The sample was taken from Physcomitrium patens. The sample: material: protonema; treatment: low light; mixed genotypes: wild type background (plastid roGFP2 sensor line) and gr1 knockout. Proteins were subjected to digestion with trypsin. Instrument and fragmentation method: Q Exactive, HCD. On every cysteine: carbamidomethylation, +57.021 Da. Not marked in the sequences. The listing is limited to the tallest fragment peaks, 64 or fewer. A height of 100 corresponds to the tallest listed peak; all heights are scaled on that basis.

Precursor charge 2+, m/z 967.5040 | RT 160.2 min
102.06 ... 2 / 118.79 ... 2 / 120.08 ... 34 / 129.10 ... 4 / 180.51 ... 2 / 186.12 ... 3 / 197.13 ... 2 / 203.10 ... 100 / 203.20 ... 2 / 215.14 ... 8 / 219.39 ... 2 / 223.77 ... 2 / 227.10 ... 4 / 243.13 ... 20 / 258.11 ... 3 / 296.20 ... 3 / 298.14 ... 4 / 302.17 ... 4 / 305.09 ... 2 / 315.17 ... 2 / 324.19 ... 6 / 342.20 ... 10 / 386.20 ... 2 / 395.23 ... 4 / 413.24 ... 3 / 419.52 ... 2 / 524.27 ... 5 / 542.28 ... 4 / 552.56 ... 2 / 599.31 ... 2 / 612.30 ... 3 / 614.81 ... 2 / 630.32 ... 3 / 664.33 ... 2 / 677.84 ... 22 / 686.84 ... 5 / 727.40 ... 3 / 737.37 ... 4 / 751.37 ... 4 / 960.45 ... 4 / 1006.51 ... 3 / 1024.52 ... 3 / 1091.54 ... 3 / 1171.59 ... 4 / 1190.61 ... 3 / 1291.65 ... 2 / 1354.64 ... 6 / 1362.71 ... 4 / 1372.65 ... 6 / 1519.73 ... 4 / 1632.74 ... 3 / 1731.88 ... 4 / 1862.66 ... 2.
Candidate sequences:
* ELVAEGKPEAFGGSFLVPS	confident, 99%
Theoretical neutral mass: 1932.9833 Da
Precursor mass error: +5.2 ppm
Cleavages seen: 13 of 18
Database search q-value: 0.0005
Measured neutral mass: 1932.993 Da
Peptide ends: one end was not made by the enzyme
Peak assignments:
102.06 ... 2 a1 / 118.79 ... 2 none / 120.08 ... 34 imm(F) / 129.10 ... 4 none / 180.51 ... 2 none / 186.12 ... 3 GK internal / 197.13 ... 2 VP internal / 203.10 ... 100 y2 / 203.20 ... 2 none / 215.14 ... 8 a2 / 219.39 ... 2 none / 223.77 ... 2 none / 227.10 ... 4 PE internal / 243.13 ... 20 b2 / 258.11 ... 3 AEG internal / 296.20 ... 3 none / 298.14 ... 4 PEA internal / 302.17 ... 4 y3 / 305.09 ... 2 none / 315.17 ... 2 EGK internal / 324.19 ... 6 b3-18 / 342.20 ... 10 b3 / 386.20 ... 2 AEGK internal / 395.23 ... 4 b4-18 / 413.24 ... 3 b4 / 419.52 ... 2 none / 524.27 ... 5 b5-18 / 542.28 ... 4 b5 / 552.56 ... 2 none / 599.31 ... 2 b6 / 612.30 ... 3 none / 614.81 ... 2 b12^2 / 630.32 ... 3 none / 664.33 ... 2 none / 677.84 ... 22 b14-18^2 / 686.84 ... 5 b14^2 / 727.40 ... 3 b7 / 737.37 ... 4 none / 751.37 ... 4 b15-18^2 / 960.45 ... 4 none / 1006.51 ... 3 b10-18 / 1024.52 ... 3 b10 / 1091.54 ... 3 none / 1171.59 ... 4 b11 / 1190.61 ... 3 none / 1291.65 ... 2 none / 1354.64 ... 6 b14-18 / 1362.71 ... 4 none / 1372.65 ... 6 none / 1519.73 ... 4 b15 / 1632.74 ... 3 none / 1731.88 ... 4 b17 / 1862.66 ... 2 none.